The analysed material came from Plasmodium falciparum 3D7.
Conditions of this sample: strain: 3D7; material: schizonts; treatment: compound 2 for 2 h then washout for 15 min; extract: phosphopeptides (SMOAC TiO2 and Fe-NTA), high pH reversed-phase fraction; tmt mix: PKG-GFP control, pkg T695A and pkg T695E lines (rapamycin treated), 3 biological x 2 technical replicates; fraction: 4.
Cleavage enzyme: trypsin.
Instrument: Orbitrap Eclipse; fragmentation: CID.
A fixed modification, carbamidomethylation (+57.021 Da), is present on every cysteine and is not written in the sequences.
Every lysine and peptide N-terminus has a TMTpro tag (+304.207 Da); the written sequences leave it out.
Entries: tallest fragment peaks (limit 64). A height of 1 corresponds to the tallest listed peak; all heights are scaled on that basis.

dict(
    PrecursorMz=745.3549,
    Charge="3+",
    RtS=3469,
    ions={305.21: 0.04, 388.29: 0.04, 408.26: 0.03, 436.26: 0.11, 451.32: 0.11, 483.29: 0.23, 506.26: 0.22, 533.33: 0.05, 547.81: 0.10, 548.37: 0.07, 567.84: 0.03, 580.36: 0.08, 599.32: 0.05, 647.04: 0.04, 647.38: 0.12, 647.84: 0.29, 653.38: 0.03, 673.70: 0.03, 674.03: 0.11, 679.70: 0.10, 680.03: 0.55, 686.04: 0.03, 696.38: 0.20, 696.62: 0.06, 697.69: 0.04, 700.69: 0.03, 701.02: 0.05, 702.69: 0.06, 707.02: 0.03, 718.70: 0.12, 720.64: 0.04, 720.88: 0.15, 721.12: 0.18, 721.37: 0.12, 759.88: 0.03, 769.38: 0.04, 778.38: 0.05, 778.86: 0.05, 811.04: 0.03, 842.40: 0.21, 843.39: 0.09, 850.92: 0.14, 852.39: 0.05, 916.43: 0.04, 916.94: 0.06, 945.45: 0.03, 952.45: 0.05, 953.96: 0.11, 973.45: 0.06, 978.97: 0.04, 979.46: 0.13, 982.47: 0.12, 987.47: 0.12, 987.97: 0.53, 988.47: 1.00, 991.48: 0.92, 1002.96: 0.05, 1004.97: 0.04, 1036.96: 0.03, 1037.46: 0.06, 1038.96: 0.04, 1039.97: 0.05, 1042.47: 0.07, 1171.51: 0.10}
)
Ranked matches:
1) MYNEMS(+79.97)ETQREK, probability 99%
Calculated mass: 2233.0406 Da
Error: +1.0 ppm
Cleavages seen: 8 of 11
Protein: WD repeat-containing protein, putative (PF3D7_1410300, Q8ILZ2)
Species: Plasmodium falciparum
Observed mass: 2233.043 Da
Fragment annotation:
| m/z | ion |
|---|---|
| 305.21 | whole tag |
| 408.26 | a1 |
| 436.26 | b1 |
| 451.32 | y1 |
| 483.29 | y5++ |
| 547.81 | y6++ |
| 580.36 | y2 |
| 599.32 | b2 |
| 647.84 | y8-H3PO4++ |
| 769.38 | y10-H3PO4++ |
| 778.86 | b10-H3PO4++ |
| 842.40 | b4 |
| 850.92 | y11-H3PO4++ |
| 945.45 | a5 |
| 973.45 | b5 |
| 1042.47 | b6-H3PO4 |
| 1171.51 | b7-H3PO4 |